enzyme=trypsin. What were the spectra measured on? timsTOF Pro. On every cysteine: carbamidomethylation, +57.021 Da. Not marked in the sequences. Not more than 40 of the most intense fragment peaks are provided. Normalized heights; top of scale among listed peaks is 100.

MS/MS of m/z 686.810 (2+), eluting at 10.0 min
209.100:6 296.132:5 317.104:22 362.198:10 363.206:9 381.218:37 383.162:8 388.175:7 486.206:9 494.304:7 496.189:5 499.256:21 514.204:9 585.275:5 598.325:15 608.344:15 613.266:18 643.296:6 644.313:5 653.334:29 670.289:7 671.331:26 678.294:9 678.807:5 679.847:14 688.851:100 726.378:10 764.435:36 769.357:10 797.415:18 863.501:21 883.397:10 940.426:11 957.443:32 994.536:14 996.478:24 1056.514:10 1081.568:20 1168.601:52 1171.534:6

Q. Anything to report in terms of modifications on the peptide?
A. None.

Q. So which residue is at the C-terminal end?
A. K, lysine.

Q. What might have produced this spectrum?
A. SNDVCAQVHSQK (99%)

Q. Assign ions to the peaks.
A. 317.104 b3 | 362.198 y3 | 499.256 y4 | 598.325 y5 | 643.296 y11(2+) | 678.294 prec-NH3(2+) | 726.378 y6 | 797.415 y7 | 940.426 y8-NH3 | 957.443 y8 | 1056.514 y9 | 1171.534 y10

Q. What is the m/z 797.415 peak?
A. The ion at m/z 797.415 is y7, corresponding to the last 7 residues (AQVHSQK), charge 1+.

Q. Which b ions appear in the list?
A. b3.

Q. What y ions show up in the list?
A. y3, y4, y5, y6, y7, y8, y9, y10 and y11.

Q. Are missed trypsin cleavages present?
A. No, none.